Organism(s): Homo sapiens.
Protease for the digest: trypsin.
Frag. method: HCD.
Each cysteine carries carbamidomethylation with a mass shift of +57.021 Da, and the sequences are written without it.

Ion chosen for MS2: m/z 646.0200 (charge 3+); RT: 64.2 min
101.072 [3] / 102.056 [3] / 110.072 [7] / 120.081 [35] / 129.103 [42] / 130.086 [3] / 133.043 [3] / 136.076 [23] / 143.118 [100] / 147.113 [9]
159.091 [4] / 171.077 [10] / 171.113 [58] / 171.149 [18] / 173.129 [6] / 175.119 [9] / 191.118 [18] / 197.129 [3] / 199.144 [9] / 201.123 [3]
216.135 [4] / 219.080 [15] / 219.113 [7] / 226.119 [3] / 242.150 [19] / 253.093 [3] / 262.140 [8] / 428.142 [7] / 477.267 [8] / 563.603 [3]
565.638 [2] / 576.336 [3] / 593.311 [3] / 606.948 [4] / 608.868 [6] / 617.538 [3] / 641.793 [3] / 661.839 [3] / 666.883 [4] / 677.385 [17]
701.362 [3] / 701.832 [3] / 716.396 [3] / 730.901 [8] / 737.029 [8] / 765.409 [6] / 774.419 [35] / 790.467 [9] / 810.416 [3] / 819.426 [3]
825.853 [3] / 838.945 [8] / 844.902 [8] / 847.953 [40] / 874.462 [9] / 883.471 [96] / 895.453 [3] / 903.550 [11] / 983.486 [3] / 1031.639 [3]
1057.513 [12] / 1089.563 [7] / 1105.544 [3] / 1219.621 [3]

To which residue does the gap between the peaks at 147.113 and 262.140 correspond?
They sit 115.027 apart, and that matches aspartate (D) (residue mass 115.027).

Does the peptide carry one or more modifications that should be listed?
Negative.

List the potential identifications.
AVAFSEDGQKLITVSKDK, 99%

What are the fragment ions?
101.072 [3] Imm-Q / 102.056 [3] Imm-E / 110.072 [7] ? / 120.081 [35] Imm-F / 129.103 [42] y1-H2O+ / 130.086 [3] y1-NH3+ / 133.043 [3] ? / 136.076 [23] ? / 143.118 [100] a2+ / 147.113 [9] y1+
159.091 [4] ? / 171.077 [10] ? / 171.113 [58] b2+ / 171.149 [18] ? / 173.129 [6] int. TV-CO / 175.119 [9] ? / 191.118 [18] int. AF-CO / 197.129 [3] ? / 199.144 [9] ? / 201.123 [3] int. TV
216.135 [4] int. SK / 219.080 [15] ? / 219.113 [7] int. AF / 226.119 [3] ? / 242.150 [19] b3+ / 253.093 [3] ? / 262.140 [8] y2+ / 428.142 [7] ? / 477.267 [8] y4+ / 563.603 [3] ?
565.638 [2] y15+++ / 576.336 [3] y5+ / 593.311 [3] ? / 606.948 [4] ? / 608.868 [6] y11++ / 617.538 [3] ? / 641.793 [3] ? / 661.839 [3] ? / 666.883 [4] ? / 677.385 [17] y6+
701.362 [3] ? / 701.832 [3] ? / 716.396 [3] ? / 730.901 [8] y13++ / 737.029 [8] ? / 765.409 [6] ? / 774.419 [35] y14++ / 790.467 [9] y7+ / 810.416 [3] ? / 819.426 [3] ?
825.853 [3] ? / 838.945 [8] y15-H2O++ / 844.902 [8] ? / 847.953 [40] y15++ / 874.462 [9] y16-H2O++ / 883.471 [96] y16++ / 895.453 [3] ? / 903.550 [11] y8+ / 983.486 [3] ? / 1031.639 [3] y9+
1057.513 [12] ? / 1089.563 [7] ? / 1105.544 [3] ? / 1219.621 [3] ?